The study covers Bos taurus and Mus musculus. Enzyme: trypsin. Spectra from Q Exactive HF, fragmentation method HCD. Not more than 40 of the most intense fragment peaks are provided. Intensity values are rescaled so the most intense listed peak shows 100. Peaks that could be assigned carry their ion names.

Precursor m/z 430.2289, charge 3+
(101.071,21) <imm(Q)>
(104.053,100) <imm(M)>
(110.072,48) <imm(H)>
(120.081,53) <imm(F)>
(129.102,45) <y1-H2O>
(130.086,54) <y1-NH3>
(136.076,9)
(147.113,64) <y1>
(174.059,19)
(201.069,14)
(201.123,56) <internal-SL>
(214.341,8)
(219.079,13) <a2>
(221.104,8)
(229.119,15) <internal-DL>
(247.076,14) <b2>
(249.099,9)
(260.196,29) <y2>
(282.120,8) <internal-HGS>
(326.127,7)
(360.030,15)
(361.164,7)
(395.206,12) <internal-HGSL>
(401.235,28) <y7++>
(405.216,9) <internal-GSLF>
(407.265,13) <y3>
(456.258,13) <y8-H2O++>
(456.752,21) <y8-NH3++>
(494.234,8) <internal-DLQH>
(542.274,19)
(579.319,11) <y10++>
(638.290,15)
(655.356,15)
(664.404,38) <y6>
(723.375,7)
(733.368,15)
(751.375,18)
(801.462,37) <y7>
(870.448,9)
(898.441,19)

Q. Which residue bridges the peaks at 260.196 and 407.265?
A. Gap 147.069: phenylalanine (F), residue mass 147.068.

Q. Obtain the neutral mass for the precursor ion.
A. First m/z − 1.00728, then × 3: 1287.665 Da.

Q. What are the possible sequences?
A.
  MDLQHGSLFLK, 99%